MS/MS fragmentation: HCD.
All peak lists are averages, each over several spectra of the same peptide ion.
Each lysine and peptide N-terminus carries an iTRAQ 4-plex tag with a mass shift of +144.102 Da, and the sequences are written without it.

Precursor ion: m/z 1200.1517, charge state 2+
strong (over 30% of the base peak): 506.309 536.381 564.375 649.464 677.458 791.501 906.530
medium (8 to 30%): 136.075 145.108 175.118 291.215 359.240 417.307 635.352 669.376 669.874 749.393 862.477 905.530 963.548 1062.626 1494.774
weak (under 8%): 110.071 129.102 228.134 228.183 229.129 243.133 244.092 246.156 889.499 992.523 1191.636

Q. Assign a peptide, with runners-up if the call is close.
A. KFINDGVFQAELNEFLAR
ID confidence: 99%

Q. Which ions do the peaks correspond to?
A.
intact tag: 145.108
y1: 175.118
int. IN: 228.134
y2-17: 229.129
int. EL: 243.133
int. NE: 244.092
y2: 246.156
y3: 359.240
b1: 417.307
y4: 506.309
a2: 536.381
b2: 564.375
y5: 635.352
a3: 649.464
b9^2: 669.376
b9^2 isotope: 669.874
b3: 677.458
y6: 749.393
b4: 791.501
y7: 862.477
b5-17: 889.499
b5: 906.530
b6: 963.548
b7: 1062.626
parent-17^2: 1191.636

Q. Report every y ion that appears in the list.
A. y1, y2, y3, y4, y5, y6 and y7.

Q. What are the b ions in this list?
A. b1, b2, b3, b4, b5, b6, b7 and b9.

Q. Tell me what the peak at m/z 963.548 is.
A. The peak at m/z 963.548 comes from b6, that is, the first 6 residues (KFINDG), charge 1+.